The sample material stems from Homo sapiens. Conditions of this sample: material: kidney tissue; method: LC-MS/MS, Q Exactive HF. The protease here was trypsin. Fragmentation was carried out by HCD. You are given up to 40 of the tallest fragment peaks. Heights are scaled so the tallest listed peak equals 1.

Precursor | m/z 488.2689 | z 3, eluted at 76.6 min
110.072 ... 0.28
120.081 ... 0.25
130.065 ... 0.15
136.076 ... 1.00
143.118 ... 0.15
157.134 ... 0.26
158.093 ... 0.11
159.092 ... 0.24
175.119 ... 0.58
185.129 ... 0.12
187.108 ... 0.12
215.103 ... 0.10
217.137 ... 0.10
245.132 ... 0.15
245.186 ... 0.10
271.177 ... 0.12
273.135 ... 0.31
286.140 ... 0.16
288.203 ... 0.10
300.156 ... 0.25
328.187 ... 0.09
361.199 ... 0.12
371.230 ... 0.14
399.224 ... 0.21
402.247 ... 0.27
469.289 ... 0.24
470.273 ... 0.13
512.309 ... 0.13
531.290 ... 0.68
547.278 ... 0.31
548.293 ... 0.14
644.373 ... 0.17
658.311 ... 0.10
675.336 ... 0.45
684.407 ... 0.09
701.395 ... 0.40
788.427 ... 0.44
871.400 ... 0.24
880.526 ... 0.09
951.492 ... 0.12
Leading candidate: LADVLYSGLENIR (confidence 99%)
Modified residues: none
Molecular formula: C65H107N17O21
Intensity explained: 60%
Organism: Homo sapiens
Residues the ladder does not order: L1-A2
Peak annotations:
136.076: Imm-Y
157.134: a2
158.093: y1-NH3
175.119: y1
185.129: b2
187.108: internal-DV-CO
215.103: internal-DV
271.177: y2-NH3
286.140: internal-ADV
288.203: y2
300.156: b3
328.187: internal-DVL
371.230: a4
399.224: b4
402.247: y3
512.309: b5
531.290: y4
644.373: y5
701.395: y6
788.427: y7
951.492: y8